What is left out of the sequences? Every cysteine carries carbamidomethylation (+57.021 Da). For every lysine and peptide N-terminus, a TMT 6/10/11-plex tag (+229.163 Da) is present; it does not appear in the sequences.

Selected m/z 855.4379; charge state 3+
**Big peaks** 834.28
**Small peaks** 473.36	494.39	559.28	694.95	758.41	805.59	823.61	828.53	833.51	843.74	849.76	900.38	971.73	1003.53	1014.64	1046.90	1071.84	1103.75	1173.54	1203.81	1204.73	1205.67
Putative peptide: EAEAQAAM(+15.99)EANSEGSLTRPK
Certainty: fairly high
Next best: none
Molecular formula: C100[13C]8H180N28[15N]2O39S
Theoretical neutral mass: 2563.2954 Da
Share of listed intensity explained: 5%
Backbone bonds with an ion: 2 of 19
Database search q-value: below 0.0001
Protein match: Complexin-1 (Cplx1, P63040)
Species: Mus musculus
Stretches of unproven order: E1-E13, G14-R18, P19-K20
Annotation:
494.39 → y7++
849.76 → prec-H2O+++
1046.90 → b18++

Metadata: Origin (species): Mus musculus. For digestion, trypsin was used. Note that fragmentation was by CID. MS2 resolution: low (0.5 m/z tolerance).